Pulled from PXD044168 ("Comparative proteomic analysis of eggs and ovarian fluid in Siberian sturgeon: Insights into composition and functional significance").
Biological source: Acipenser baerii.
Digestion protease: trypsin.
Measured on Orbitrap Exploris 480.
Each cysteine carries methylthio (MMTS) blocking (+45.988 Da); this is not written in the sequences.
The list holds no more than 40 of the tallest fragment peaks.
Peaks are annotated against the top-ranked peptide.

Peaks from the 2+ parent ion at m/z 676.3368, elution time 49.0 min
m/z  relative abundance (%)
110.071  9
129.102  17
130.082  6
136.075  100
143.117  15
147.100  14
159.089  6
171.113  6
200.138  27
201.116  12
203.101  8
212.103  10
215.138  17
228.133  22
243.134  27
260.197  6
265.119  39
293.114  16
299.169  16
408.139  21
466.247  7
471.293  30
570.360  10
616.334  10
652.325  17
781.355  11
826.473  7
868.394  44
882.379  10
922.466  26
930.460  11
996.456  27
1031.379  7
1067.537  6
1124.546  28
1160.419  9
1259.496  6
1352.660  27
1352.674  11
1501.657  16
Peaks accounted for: {"y4": 466.247, "y5": 652.325, "y6": 781.355, "y7": 868.394, "y8": 996.456, "b2": 243.134, "a2": 215.138, "imm. Y": 136.075, "imm. W": 159.089}
ID: LEIQSEWAYGR 99%
PTMs: none | Formula: C61H90N16O19 | Error: +1.7 ppm | Share of listed intensity explained: 36% | Bonds covered: 6 of 10